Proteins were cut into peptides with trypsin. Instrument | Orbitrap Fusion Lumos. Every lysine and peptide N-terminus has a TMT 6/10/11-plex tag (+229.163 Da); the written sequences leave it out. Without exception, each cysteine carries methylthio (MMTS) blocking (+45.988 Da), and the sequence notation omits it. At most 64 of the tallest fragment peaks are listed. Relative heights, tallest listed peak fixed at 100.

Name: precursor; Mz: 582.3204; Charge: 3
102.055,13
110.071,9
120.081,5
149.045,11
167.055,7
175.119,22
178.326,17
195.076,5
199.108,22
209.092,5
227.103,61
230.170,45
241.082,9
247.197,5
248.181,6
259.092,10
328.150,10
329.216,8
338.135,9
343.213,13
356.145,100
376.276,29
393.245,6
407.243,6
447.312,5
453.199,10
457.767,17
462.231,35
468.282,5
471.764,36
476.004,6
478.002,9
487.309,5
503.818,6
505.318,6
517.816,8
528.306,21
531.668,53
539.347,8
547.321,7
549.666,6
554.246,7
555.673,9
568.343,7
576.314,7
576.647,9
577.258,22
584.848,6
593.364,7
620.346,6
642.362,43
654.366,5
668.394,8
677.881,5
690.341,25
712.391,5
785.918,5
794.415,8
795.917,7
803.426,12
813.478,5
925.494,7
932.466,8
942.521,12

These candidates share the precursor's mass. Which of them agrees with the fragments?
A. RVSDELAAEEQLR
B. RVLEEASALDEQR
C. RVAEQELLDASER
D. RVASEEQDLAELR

The answer is C. Count of matched b and y ions: 2 for A, 2 for B, 16 for C and 2 for D.

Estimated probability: 0.99
Fragment annotation:
102.06	Imm-E
175.12	y1+
230.17	cleaved tag
343.21	b4++
407.24	b5++
462.23	y4+
471.76	b6++
528.31	b7++
539.35	b3-NH3+
576.31	precursor-H2O+++
576.65	precursor-NH3+++
577.26	y5+
584.85	b8++
642.36	b9++
668.39	b4-NH3+
677.88	b10++
690.34	y6+
712.39	b11-H2O++
785.92	b12++
803.43	y7+
813.48	b5+
925.49	b6-NH3+
932.47	y8+
942.52	b6+